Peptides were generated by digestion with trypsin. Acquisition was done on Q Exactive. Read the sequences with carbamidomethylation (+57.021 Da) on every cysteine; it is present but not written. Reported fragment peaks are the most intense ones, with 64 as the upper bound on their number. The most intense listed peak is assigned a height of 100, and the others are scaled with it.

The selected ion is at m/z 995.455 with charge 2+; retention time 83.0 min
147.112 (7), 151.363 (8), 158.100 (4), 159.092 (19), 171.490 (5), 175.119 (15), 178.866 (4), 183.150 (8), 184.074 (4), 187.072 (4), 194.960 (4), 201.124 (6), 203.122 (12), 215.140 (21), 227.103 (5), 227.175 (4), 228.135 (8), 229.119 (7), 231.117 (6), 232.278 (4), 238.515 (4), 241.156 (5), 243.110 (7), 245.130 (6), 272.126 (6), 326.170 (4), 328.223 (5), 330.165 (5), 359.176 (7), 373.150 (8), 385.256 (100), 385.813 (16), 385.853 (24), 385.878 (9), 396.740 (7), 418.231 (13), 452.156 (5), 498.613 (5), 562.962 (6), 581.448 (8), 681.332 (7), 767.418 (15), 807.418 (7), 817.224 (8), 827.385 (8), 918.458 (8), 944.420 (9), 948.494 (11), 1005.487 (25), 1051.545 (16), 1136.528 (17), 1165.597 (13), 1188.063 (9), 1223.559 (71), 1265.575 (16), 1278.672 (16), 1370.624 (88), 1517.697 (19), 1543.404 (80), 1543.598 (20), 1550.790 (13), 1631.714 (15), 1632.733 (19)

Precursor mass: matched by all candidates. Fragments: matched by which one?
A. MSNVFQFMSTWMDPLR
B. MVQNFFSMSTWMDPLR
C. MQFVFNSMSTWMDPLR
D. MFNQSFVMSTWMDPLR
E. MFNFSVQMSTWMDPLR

B, namely MVQNFFSMSTWMDPLR.

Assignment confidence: 0.99
Explained peaks:
159.092	imm(W)
175.119	y1
203.122	a2
228.135	internal VQ
231.117	b2
243.110	internal QN
326.170	internal DPL
359.176	b3
385.256	y3
918.458	y7
1005.487	y8
1136.528	y9
1223.559	y10
1370.624	y11
1517.697	y12